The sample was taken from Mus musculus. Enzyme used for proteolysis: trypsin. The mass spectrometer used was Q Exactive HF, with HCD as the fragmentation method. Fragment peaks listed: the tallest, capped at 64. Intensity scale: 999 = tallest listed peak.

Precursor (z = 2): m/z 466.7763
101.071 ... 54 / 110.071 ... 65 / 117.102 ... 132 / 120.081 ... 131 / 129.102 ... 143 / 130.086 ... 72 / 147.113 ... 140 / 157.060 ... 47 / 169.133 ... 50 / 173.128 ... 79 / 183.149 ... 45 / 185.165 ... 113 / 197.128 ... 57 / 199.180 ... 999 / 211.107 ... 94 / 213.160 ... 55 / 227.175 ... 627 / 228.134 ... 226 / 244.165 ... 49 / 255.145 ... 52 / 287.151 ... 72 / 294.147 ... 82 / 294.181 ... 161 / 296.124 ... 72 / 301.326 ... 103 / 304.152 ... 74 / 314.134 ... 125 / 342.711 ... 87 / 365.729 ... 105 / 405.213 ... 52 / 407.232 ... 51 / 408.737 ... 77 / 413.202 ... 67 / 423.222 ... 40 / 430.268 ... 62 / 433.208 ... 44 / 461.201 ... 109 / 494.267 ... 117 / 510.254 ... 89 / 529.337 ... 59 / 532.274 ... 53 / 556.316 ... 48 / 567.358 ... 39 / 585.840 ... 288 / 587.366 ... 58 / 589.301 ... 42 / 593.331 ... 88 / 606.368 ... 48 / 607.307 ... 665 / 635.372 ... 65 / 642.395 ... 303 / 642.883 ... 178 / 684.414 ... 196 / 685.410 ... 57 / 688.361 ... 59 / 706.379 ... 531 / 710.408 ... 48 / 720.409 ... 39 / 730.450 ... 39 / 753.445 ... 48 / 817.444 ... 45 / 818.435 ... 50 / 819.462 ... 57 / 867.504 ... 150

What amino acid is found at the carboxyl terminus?
Lysine (K)

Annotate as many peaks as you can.
147.113 is y1 +K, 294.181 is y2 +F, 423.222 is y3 +E, 510.254 is y4 +S, 607.307 is y5 +P, 706.379 is y6 +V, 819.462 is y7 +I, 227.175 is b2 +LI, 129.102 is y1-H2O, 130.086 is y1-NH3, 405.213 is y3-H2O, 589.301 is y5-H2O, 688.361 is y6-H2O, 199.180 is a2, 169.133 is int(VP-CO), 185.165 is int(IV-CO), 197.128 is int(VP), 213.160 is int(IV), 296.124 is int(PSE-H2O), 314.134 is int(PSE), 413.202 is int(VPSE), 461.201 is int(PSEF), 120.081 is Imm-F

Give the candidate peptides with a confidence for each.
{"LIVPSEFK": "confident, 99%"}

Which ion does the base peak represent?
That peak, m/z 199.180, is a2: the first 2 residues (LI), charge 1+, minus CO.

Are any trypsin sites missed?
There are none.

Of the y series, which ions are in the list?
y1, y2, y3, y4, y5, y6 and y7.